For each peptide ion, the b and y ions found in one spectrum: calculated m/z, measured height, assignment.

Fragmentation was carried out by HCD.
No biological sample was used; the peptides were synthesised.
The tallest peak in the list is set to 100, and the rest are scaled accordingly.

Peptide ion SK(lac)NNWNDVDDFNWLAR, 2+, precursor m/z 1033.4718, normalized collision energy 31
175.119 52 y1
246.156 45 y2
288.155 57 b2
359.240 65 y3
402.198 22 b3
545.319 15 y4
568.280 13 y9++
659.362 9 y5
702.321 20 b5
806.431 37 y6
921.458 25 y7
931.390 5 b7
946.416 3 b15++
1036.485 48 y8
1135.553 20 y9
1250.580 20 y10
1364.623 100 y11
1550.702 6 y12
1664.745 3 y13
1778.788 2 y14

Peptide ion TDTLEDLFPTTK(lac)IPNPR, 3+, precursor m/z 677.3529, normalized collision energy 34
175.119 9 y1
217.082 21 b2
242.137 6 y4++
272.172 10 y2
298.679 1 y5++
318.130 14 b3
386.215 5 y3
398.737 1 y6++
431.214 4 b4
449.261 2 y7++
483.267 100 y4
548.311 14 y9++
560.256 4 b5
596.352 29 y5
675.283 10 b6
678.388 9 y11++
788.367 7 b7
796.468 22 y6
897.515 29 y7
935.436 5 b8
998.563 19 y8
1095.616 41 y9
1242.684 3 y10

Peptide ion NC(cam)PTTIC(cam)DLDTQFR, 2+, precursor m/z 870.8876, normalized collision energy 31
175.119 42 y1
275.081 70 b2
322.187 10 y2
372.134 14 b3
450.246 9 y3
473.181 4 b4
527.735 1 y8++
551.294 40 y4
584.277 5 y9++
634.801 3 y10++
666.321 10 y5
685.324 6 y11++
733.851 29 y12++
779.405 24 y6
813.866 6 y13++
894.432 18 y7
1054.462 100 y8
1167.546 26 y9
1268.594 37 y10
1369.642 6 y11
1466.694 70 y12

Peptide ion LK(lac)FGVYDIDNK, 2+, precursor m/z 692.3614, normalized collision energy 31
147.113 12 y1
261.156 39 y2
309.186 1 b5++
314.207 100 b2
376.183 31 y3
384.182 1 y6++
461.276 10 b3
489.267 23 y4
518.297 5 b4
604.294 23 y5
617.366 4 b5
619.309 8 b10++
635.819 1 y10++
767.357 30 y6
780.429 1 b6
866.425 5 y7
895.456 5 b7
923.447 46 y8
1008.540 1 b8
1070.515 77 y9
1270.631 6 y10